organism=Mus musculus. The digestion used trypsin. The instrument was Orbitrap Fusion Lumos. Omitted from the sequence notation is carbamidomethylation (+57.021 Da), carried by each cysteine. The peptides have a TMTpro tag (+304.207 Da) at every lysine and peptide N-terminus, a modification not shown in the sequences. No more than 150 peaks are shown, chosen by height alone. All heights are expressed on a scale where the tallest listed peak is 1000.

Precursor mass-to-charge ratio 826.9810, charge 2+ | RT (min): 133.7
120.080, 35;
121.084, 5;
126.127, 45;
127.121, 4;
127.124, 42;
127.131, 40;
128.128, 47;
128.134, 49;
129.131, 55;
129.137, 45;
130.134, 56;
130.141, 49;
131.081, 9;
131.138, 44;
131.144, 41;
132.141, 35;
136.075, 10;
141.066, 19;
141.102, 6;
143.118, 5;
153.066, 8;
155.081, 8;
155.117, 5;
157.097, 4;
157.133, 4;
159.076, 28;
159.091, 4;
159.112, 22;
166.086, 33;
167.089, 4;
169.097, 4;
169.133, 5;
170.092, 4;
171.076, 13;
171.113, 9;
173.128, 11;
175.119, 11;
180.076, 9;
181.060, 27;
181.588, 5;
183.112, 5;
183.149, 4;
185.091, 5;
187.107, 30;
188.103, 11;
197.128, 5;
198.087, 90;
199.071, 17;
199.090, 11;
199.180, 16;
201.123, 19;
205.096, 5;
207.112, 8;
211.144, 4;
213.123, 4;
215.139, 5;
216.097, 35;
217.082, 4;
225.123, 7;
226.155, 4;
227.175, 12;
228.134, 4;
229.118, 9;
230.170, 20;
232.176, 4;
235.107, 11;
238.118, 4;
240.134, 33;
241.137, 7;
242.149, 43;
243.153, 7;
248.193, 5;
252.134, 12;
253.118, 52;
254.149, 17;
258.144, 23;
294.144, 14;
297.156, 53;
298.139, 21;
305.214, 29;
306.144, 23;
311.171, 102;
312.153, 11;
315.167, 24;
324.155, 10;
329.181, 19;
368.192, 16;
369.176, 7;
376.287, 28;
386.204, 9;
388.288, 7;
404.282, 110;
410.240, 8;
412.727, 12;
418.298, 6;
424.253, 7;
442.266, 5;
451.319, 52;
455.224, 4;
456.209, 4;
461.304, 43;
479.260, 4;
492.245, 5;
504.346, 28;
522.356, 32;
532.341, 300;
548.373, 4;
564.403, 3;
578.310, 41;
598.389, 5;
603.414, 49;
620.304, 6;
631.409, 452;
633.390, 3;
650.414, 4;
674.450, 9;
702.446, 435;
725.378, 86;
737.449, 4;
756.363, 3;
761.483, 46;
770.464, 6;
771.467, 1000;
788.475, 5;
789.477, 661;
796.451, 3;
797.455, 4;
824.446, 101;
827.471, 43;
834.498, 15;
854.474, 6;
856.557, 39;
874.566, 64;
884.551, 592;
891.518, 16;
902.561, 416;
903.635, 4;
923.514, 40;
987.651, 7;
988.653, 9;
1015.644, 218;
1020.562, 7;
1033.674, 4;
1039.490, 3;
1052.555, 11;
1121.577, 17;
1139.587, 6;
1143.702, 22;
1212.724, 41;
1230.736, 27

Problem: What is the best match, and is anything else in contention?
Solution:
* VGAVASLIQSVASF: almost certain

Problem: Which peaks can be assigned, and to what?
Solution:
ion	m/z
y1	166.09
y2	253.12
y3	324.16
b1	404.28
b2	461.30
b3	532.34
b4	631.41
b5	702.45
b6	789.48
b7	902.56
b8	1015.64
b9	1143.70
b10	1230.74
y2-H2O	235.11
y3-H2O	306.14
y5-H2O	492.25
y6-H2O	620.30
b6-H2O	771.47
b7-H2O	884.55
b10-H2O	1212.72
a1	376.29
a3	504.35
a4	603.41
a5	674.45
a6	761.48
a7	874.57
a8	987.65
int. AS-CO	131.08
int. AS-H2O	141.07
int. AV-CO	143.12
int. AS	159.08
int. SV-CO	159.11
int. SV-H2O	169.10
int. AV	171.11
int. SL-CO	173.13
int. SL-H2O	183.11
int. SV	187.11
int. QS-CO	188.10
int. QS-H2O	198.09
int. LI-CO	199.18
int. SL	201.12
int. QS	216.10
int. LI	227.18
int. GAV	228.13
int. VAS-H2O	240.13
int. IQ	242.15
int. VAS	258.14
int. QSV-H2O	297.16
int. IQS-H2O	311.17
int. QSV	315.17
int. IQS	329.18
int. QSVA	386.20
int. SLIQ	442.27
imm. F	120.08
whole tag	305.21
tag reporter	126.13
tag reporter	127.12
tag reporter	127.12
tag reporter	127.13
tag reporter	128.13
tag reporter	128.13
tag reporter	129.13
tag reporter	129.14
tag reporter	130.13
tag reporter	130.14
tag reporter	131.14
tag reporter	131.14
tag reporter	132.14
imm. F M+1	121.08
y1 M+1	167.09
int. QS-H2O M+1	199.09
int. VAS-H2O M+1	241.14
int. IQ M+1	243.15
a8 M+1	988.65